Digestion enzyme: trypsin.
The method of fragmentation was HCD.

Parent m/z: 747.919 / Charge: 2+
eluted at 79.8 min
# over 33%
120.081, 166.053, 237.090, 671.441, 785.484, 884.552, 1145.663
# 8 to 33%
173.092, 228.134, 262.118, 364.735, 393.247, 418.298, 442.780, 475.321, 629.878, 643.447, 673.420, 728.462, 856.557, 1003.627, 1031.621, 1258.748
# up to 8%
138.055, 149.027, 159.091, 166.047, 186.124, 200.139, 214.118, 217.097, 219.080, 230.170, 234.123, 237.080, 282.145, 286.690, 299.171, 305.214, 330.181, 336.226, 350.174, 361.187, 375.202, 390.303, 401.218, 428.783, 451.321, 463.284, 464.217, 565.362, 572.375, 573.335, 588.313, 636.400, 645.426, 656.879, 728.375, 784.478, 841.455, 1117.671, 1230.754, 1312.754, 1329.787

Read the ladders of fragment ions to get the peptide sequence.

The precursor at m/z 747.919 with charge 2+ has a neutral mass of 1493.823 Da.

In the y series, reading runs from the C-terminus and begins at water plus a proton (19.018):
y1 166.053: +147.035 = M(+15.99)
y2 237.090: +71.037 = A
y3 350.174: +113.084 = L/I
y4 464.217: +114.043 = N
The whole peptide (MH+) lies 1030.61 above the last y ion, matching a stretch that the mass alone does not identify

We read the b series from the N-terminus, starting from a proton (1.007):
b1 418.298: +417.291 = L/I with the terminal +304.21
b2 475.321: +57.023 = G
b3 572.375: +97.054 = P
b4 671.441: +99.066 = V
b5 728.462: +57.021 = G
b6 785.484: +57.022 = G
b7 884.552: +99.068 = V
b8 1031.621: +147.069 = F
b9 1145.663: +114.042 = N
b10 1258.748: +113.085 = L/I
b11 1329.787: +71.039 = A
Step from the final b ion to the whole peptide (MH+ - H2O): 147.03 = M(+15.99)

The match is [TMTpro]-LGPVGGVFNLAM[Oxidation] (calculated mass 1493.824 Da). Telling L from I takes more than these masses.

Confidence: 99%
Interpreted peaks:
* 166.053 = y(1)
* 237.090 = y(2)
* 350.174 = y(3)
* 464.217 = y(4)
* 418.298 = b(1)
* 475.321 = b(2)
* 572.375 = b(3)
* 671.441 = b(4)
* 728.462 = b(5)
* 785.484 = b(6)
* 884.552 = b(7)
* 1031.621 = b(8)
* 1145.663 = b(9)
* 1258.748 = b(10)
* 1329.787 = b(11)
* 173.092 = y(2)-64
* 219.080 = y(2)-18
* 1312.754 = b(11)-17
* 390.303 = a(1)
* 643.447 = a(4)
* 856.557 = a(7)
* 1003.627 = a(8)
* 1117.671 = a(9)
* 1230.754 = a(10)
* 200.139 = internal NL-28
* 214.118 = internal VGG
* 228.134 = internal NL
* 234.123 = internal FN-28
* 262.118 = internal FN
* 299.171 = internal NLA
* 361.187 = internal VFN
* 375.202 = internal FNL
* 120.081 = imm F
* 305.214 = tag ion